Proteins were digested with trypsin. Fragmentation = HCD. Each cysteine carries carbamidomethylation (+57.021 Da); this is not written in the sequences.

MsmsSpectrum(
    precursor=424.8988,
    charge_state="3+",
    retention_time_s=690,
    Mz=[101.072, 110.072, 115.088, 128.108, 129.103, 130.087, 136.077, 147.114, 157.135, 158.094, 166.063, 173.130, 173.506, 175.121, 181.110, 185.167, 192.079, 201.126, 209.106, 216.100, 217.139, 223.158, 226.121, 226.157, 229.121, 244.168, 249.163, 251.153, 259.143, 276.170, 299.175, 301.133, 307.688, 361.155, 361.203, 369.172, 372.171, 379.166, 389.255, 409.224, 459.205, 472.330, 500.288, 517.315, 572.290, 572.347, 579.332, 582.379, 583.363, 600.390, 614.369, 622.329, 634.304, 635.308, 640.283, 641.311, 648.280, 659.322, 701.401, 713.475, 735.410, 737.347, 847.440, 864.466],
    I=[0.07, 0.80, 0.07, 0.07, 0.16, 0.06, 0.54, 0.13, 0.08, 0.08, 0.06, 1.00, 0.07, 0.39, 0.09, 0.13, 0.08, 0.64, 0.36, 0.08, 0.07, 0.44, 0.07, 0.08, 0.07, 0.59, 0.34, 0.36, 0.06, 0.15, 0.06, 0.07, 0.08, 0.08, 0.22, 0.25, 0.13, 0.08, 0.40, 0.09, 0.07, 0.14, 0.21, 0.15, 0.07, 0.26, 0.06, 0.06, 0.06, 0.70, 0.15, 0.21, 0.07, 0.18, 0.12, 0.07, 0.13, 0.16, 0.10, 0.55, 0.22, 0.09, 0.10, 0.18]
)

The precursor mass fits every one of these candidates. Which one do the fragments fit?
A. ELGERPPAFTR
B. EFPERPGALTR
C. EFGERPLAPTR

B = EFPERPGALTR. The counts of b and y ions that match are 2 for A, 7 for B and 2 for C.

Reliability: secure, 99%
Assignments: 175.12 [y1], 276.17 [y2], 389.26 [y3], 517.32 [y5], 614.37 [y6], 307.69 [y6 2+], 659.32 [b5], 158.09 [y1-NH3], 259.14 [y2-NH3], 500.29 [y5-NH3], 299.18 [y6-NH3 2+], 641.31 [b5-H2O]